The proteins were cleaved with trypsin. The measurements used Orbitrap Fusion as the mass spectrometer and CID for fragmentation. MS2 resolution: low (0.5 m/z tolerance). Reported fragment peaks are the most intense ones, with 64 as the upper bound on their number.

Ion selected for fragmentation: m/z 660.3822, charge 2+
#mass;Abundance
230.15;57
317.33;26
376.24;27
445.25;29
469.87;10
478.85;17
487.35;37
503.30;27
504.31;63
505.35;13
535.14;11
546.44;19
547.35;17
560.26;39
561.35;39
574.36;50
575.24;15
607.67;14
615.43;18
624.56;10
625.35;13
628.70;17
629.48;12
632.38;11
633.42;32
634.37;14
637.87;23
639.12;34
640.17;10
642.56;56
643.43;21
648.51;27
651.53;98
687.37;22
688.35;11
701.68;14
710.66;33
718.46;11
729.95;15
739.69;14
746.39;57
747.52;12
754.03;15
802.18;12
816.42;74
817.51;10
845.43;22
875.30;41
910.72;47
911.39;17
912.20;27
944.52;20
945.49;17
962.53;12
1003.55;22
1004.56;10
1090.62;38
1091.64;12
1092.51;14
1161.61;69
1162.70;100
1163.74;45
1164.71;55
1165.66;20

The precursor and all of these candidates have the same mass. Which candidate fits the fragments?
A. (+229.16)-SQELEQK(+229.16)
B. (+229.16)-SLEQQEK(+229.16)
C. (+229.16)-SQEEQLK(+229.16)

Answer: A
b and y ions with a match: 12 for A, 8 for B and 8 for C.

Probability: 99%
Ion assignments: 651.53 precursor-H2O²⁺, 816.42 b5, 504.31 y2, 746.39 y4, 574.36 b3, 875.30 y5, 633.42 y3, 445.25 b2, 376.24 y1, 317.33 b1, 1003.55 y6, 687.37 b4, 944.52 b6, 575.24 b3 13C, 634.37 y3 13C, 505.35 y2 13C, 747.52 y4 13C, 688.35 b4 13C, 817.51 b5 13C, 1004.56 y6 13C